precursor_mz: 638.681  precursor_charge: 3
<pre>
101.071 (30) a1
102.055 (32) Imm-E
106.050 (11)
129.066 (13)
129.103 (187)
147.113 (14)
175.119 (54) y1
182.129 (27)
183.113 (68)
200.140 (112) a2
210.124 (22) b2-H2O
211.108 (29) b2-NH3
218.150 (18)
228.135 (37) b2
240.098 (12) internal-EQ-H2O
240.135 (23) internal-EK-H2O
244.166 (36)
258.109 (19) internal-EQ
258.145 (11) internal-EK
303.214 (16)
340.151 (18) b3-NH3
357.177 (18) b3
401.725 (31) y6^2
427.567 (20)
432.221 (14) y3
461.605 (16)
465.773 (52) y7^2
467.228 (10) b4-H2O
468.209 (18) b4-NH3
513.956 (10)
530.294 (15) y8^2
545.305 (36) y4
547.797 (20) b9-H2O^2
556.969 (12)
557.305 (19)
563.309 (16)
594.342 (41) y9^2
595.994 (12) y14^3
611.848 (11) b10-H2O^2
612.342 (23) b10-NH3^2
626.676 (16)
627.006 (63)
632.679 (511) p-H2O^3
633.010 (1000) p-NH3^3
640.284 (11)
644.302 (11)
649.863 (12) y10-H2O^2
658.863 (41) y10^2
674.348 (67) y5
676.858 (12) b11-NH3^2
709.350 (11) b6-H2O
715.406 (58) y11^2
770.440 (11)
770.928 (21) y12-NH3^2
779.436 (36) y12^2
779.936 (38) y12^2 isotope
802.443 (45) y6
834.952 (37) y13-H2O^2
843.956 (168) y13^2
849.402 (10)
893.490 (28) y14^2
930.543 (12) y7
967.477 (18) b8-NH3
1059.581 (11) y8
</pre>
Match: QVEQLEKEKKELQER, probability 99%
Formula: C81H140N24O29
Explained intensity: 82%
Protein: Eukaryotic translation initiation factor 3 subunit A (EIF3A, Q14152)
Position in protein: 673-687
Stretches of unproven order: Q13-E14

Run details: The sample was sourced from Homo sapiens. The study develops serial RNA interactome capture (serIC), repeated oligo-dT purification of UV-crosslinked poly(A) RNA-protein complexes, and applies it to nuclei of proliferating K562 cells to define the nuclear RNA-binding proteome. UV-crosslinked samples are compared with non-crosslinked controls across several replicate experiments. Whole proteomes of nuclear and cytoplasmic fractions are also measured for protein abundance. Experimental condition: strain: K562; material: cytoplasmic fraction; extract: total protein; method: nanoLC-MS/MS Q Exactive Plus, data-dependent. The digestion used trypsin. Fragmentation used: HCD.